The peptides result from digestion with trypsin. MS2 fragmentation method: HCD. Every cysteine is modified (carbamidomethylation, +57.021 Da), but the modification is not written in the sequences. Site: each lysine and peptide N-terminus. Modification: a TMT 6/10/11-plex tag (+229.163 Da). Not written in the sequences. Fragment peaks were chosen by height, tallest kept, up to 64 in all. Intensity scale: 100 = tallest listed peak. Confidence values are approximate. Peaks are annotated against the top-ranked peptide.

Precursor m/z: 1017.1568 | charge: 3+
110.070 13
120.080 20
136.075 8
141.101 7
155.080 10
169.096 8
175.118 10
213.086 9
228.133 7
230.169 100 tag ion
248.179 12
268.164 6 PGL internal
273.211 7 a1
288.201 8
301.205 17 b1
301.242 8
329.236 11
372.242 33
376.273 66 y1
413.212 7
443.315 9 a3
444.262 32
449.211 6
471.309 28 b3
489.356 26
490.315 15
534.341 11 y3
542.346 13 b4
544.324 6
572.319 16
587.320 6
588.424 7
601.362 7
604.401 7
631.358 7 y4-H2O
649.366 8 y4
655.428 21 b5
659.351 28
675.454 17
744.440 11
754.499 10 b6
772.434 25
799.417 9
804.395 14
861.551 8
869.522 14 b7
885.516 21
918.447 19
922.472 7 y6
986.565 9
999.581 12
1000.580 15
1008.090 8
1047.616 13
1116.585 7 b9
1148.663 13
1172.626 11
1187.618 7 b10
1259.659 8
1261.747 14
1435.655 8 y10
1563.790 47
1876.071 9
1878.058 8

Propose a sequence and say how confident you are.
ALGALVDSCAPGLCPDWDSWDASK
Posterior probability: 99%

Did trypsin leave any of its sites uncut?
No missed cleavages.

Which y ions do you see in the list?
y1, y3, y4, y6 and y10.

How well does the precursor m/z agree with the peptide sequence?
Calculated m/z: 1017.1648; error: -7.9 ppm.